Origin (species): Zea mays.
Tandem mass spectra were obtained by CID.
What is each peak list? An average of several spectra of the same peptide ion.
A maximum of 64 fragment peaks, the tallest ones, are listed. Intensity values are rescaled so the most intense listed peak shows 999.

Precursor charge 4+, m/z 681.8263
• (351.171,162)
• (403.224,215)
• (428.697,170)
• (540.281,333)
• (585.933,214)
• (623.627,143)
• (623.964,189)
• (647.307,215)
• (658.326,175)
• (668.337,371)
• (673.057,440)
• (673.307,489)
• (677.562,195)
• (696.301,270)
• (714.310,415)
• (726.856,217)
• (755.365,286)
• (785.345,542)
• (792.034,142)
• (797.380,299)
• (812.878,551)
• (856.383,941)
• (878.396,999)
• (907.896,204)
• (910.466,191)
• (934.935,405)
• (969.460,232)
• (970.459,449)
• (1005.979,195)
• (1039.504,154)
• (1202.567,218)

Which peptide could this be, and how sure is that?
GHGVFDTAAIMDGHLYELEQHLDR (0.99)

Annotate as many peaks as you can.
m/z 403.22: y3
m/z 540.28: y4
m/z 668.34: y5
m/z 797.38: y6
m/z 910.47: y7
m/z 1039.50: y8
m/z 1202.57: y9
m/z 658.33: y10 2+
m/z 726.86: y11 2+
m/z 755.37: y12 2+
m/z 812.88: y13 2+
m/z 878.40: y14 2+
m/z 585.93: y14 3+
m/z 934.94: y15 2+
m/z 623.63: y15 3+
m/z 970.46: y16 2+
m/z 647.31: y16 3+
m/z 1005.98: y17 2+
m/z 792.03: y20 3+
m/z 351.17: b4
m/z 714.31: b7
m/z 785.35: b8
m/z 856.38: b9
m/z 428.70: b9 2+
m/z 969.46: b10
m/z 907.90: b17 2+
m/z 696.30: b7-H2O
m/z 677.56: prec-NH3 4+
m/z 623.96: y15 3+ M+1